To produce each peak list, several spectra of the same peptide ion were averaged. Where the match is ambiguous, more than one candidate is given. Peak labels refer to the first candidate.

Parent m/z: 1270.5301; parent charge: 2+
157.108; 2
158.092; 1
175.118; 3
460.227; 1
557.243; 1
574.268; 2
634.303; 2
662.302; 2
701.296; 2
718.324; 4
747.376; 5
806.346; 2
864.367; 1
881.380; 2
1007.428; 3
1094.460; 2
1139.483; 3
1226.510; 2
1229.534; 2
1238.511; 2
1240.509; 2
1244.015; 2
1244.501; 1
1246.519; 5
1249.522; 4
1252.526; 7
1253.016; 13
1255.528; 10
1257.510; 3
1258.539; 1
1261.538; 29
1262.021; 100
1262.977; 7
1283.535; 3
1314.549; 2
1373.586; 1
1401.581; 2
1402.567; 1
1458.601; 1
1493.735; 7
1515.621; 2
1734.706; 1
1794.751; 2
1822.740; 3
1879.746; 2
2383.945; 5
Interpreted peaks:
mz,ion
175.118,y1
460.227,y6
574.268,y8
718.324,y10
881.380,y11
1139.483,y15
1226.510,y16
1283.535,y17
1734.706,y22
2383.945,y31
662.302,b8
806.346,b10
1007.428,b13
1094.460,b14
1257.510,b15
1314.549,b16
1401.581,b17
701.296,b17++
1458.601,b18
1515.621,b19
1822.740,b22
1879.746,b23
157.108,y1-H2O
158.092,y1-NH3
557.243,y8-NH3
864.367,y11-NH3
1240.509,b15-NH3
634.303,a8
1229.534,a15
1373.586,a17
1794.751,a22
1261.538,prec-H2O++
1262.021,prec-NH3++
1402.567,b17 13C
Peptide call: RGGGGGGYGSGGSSYGSGGGSYGSGGGGGGGR
Match confidence: secure
Alternative assignments: none found
Mods: none
Chemical formula: C99H146N38O42
Matched intensity: 75%
From protein: Keratin, type II cytoskeletal 1 (KRT1, P04264)
Location: 518-549

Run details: This one is from Homo sapiens. Precursors were fragmented using HCD.